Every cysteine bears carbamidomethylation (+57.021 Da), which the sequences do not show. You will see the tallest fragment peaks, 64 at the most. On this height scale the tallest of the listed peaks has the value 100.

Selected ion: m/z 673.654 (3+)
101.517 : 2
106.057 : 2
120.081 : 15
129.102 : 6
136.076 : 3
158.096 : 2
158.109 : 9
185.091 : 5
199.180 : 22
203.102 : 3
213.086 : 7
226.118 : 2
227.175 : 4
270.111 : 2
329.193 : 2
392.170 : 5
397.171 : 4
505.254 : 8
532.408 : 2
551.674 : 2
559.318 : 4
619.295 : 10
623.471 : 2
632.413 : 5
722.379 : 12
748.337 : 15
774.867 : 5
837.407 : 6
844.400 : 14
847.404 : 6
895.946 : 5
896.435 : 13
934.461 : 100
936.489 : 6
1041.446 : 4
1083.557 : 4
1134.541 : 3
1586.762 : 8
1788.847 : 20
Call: ETTTGYYKDIVENICGR
Probability correct: 0.99
Chemical formula: C86H135N23O31S
Calculated mass: 2017.9415 Da
Organism: Homo sapiens
Order not shown by the fragments: E1-T2, G5-I10, C15-R17
Identified fragments: immonium Y at 136.076, a2 at 203.102, b2-H2O at 213.086, y3 at 392.170, y4 at 505.254, y5 at 619.295, y6 at 748.337, y14++ at 844.400, y7 at 847.404, b9-H2O at 1041.446, y13 at 1586.762, y15 at 1788.847

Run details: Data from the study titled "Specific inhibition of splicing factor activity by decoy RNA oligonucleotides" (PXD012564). Biological source: Homo sapiens. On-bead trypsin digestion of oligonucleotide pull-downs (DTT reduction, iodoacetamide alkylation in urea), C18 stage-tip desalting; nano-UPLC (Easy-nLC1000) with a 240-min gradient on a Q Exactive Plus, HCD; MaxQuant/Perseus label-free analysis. Sample conditions: strain: HEK293; material: nuclear extract; extract: biotinylated RNA oligonucleotide pull-down. The protease here was trypsin. Where isotope peaks gave a fragment's charge, it was converted to its singly charged m/z.